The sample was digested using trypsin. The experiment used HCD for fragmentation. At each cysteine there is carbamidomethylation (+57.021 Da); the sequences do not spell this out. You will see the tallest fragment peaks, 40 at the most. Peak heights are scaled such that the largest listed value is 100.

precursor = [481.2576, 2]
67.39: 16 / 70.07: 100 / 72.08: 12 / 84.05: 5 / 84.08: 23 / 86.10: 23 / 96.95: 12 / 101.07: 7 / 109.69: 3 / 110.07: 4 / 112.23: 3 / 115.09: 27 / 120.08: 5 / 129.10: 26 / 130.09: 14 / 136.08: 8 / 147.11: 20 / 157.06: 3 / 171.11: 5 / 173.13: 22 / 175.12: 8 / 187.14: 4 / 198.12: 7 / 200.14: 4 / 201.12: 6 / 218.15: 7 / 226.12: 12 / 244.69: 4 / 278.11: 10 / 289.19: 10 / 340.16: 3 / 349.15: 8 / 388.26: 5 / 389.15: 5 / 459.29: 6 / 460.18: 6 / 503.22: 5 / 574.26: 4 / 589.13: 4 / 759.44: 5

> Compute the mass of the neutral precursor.
Using (m/z − 1.00728) × 2, the mass is 960.501 Da.

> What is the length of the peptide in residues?
A total of 9 residues.

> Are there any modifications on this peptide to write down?
No modifications to list.

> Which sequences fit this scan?
PQNYAVAAK
How sure: 99%

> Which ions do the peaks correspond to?
70.07 is imm. P, 129.10 is y1-H2O, 84.08 is imm. K-NH3, 147.11 is y1, 130.09 is y1-NH3, 226.12 is b2, 72.08 is imm. V, 278.11 is int NY, 289.19 is y3, 136.08 is imm. Y, 349.15 is int NYA, 198.12 is a2, 101.07 is imm. Q, 218.15 is y2, 459.29 is y5, 201.12 is y2-NH3, 388.26 is y4, 84.05 is imm. Q-NH3, 503.22 is b4, 171.11 is int AV, 200.14 is y2-H2O, 574.26 is b5, 340.16 is b3

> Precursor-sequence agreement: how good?
From the calculated m/z, 481.2587, an error of -2.3 ppm follows.

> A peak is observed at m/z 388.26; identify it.
m/z 388.26 represents y4, namely the last 4 residues (VAAK), charge 1+.

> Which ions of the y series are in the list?
y1, y2, y3, y4 and y5.

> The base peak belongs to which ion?
Ion imm. P is the peak at m/z 70.07: the immonium ion of proline.